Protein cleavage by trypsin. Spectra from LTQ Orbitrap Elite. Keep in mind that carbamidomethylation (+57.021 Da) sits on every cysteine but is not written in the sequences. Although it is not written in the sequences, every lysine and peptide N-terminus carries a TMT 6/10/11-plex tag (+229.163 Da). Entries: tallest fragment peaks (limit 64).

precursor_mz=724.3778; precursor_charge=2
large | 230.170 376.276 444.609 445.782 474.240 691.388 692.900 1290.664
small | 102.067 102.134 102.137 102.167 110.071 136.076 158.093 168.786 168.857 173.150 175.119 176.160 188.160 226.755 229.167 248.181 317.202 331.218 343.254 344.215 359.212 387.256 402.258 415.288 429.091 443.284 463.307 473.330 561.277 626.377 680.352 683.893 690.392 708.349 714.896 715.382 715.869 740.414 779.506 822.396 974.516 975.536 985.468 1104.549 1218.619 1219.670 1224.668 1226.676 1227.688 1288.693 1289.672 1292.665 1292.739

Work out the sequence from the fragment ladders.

In neutral form, the 2+ precursor at m/z 724.3778 has a mass of 1446.741 Da.

y ladder, starting at 19.018 for water plus a proton, read from the C-terminus:
y1 376.276: +357.258 = K(+229.16)
y2 463.307: +87.031 = S
y3 626.377: +163.070 = Y
y4 740.414: +114.037 = N
y6 974.516: +234.102 = a gap (could be A + Y, or F + S, or H + P, in either order)
Between the last y ion and the whole peptide (MH+): 473.23 = a gap (could be D + E, or M(+15.99) + P, after taking off the terminal +229.16, in either order)

With a proton (1.007) as the starting point, the b ladder from the N-terminus reads:
b1 359.212: +358.205 = E with the terminal +229.16
b2 474.240: +115.028 = D
b3 561.277: +87.037 = S
b4 708.349: +147.072 = F
b5 822.396: +114.047 = N
Gap between the last b ion and the whole peptide (MH+, less water): 607.34 = a gap (residues unknown)

The assignment is EDSFNYSK, and calculation gives its mass as 1446.740 Da.

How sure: near certain
Fragment matches: 136.08: Y immonium; 230.17: intact tag; 331.22: a1+; 359.21: b1+; 376.28: y1+; 463.31: y2+; 474.24: b2+; 561.28: b3+; 626.38: y3+; 708.35: b4+; 715.38: prec-H2O++; 715.87: prec-NH3++; 740.41: y4+; 822.40: b5+; 974.52: y6+